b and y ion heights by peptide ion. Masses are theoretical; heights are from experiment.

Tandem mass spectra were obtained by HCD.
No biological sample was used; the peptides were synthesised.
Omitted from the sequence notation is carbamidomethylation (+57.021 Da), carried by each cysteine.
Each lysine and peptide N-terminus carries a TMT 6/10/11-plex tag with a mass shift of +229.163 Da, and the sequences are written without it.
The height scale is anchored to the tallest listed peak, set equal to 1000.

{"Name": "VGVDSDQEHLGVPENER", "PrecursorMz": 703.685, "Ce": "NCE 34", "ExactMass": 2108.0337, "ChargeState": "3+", "mz": [1196.574,1179.575,1059.516,1050.533,930.473,913.474,802.414,800.390,743.368,733.378,687.387,683.844,655.333,644.300,600.355,598.791,590.291,547.247,525.770,485.328,457.241,418.204,386.260,329.239,322.654,304.162,175.119], "I": [20,40,590,120,200,480,440,1000,100,110,80,300,130,700,280,650,60,20,110,130,10,110,50,80,20,20,150], "ion": ["b9","y10","b8","y9","b7","y8","b6","y7","y6","b12^2","b5","b11^2","b10^2","y5","b4","b9^2","y10^2","y4","y9^2","b3","y8^2","y3","b2","b1","y5^2","y2","y1"]}

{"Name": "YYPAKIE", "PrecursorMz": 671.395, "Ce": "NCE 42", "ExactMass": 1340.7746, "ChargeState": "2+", "mz": [949.556,786.492,724.387,689.440,653.350,618.402,597.868,556.297,541.326,393.750,393.234], "I": [160,550,90,190,40,180,30,540,180,20,1000], "ion": ["y6","y5","b4","y4","b3","y3","b6^2","b2","b5^2","y5^2","b1"]}

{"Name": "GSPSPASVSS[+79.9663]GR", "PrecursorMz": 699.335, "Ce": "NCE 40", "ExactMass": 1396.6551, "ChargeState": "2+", "mz": [912.499,813.430,726.398,558.308,471.276,374.224,287.192,232.140,175.119], "I": [310,700,400,870,50,1000,460,540,870], "ion": ["b8","b7","b6","b4","b3","b2","b1","y2","y1"]}

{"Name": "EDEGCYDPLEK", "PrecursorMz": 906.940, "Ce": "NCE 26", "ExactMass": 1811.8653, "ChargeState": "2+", "mz": [1454.667,1437.604,1339.640,1308.562,1210.598,1153.576,1098.425,993.545,983.398,830.482,820.334,715.455,660.304,603.282,505.318,474.240,376.276,359.213], "I": [40,80,80,30,60,20,870,30,50,50,50,1000,20,90,60,160,170,60], "ion": ["y10","b10","y9","b9","y8","y7","b7","y6","b6","y5","b5","y4","b4","b3","y2","b2","y1","b1"]}

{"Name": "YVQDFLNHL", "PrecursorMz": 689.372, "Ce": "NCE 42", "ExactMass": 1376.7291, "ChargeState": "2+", "mz": [1109.583,995.540,882.456,735.387,620.361,492.302,393.234,383.204,269.161], "I": [80,90,300,1000,160,320,470,70,420], "ion": ["b7","b6","b5","b4","b3","b2","b1","y3","y2"]}

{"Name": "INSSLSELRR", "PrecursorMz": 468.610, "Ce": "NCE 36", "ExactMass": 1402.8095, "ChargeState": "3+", "mz": [1073.604,1061.570,960.520,947.527,860.495,831.477,773.463,744.445,660.379,631.361,615.356,573.347,544.329,531.289,474.267,457.297,444.304,430.751,387.235,343.254,331.220,330.693,287.177,222.656,175.119,166.114], "I": [50,70,180,40,30,90,50,180,260,870,330,90,610,350,90,450,110,70,80,280,20,130,40,690,1000,20], "ion": ["b8","y9","b7","y8","y7","b6","y6","b5","y5","b4","b9^2","y4","b3","y9^2","y8^2","b2","y3","y7^2","y6^2","b1","y2","y5^2","y4^2","y3^2","y1","y2^2"]}

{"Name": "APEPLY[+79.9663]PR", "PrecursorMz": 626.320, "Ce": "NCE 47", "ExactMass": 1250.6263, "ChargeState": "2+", "mz": [980.469,951.434,737.440,725.338,628.285,624.355,527.303,515.201,398.260,363.173,301.207,272.172,175.119], "I": [20,200,160,790,90,90,1000,130,100,30,960,710,450], "ion": ["b6","y7","b5","y5","y4","b4","b3","y3","b2","y5^2","b1","y2","y1"]}

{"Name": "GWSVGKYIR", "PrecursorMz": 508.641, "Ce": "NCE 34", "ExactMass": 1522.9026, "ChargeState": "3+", "mz": [865.546,716.393,675.403,659.371,619.366,618.861,560.303,537.329,526.327,482.811,473.271,451.266,433.276,288.203,287.192,175.119], "I": [29,14,700,71,671,1000,257,857,143,57,57,43,43,43,86,872], "ion": ["y5","b5","b8^2","b4","y8^2","b7^2","b3","b6^2","y7^2","y6^2","b2","y3","y5^2","y2","b1","y1"]}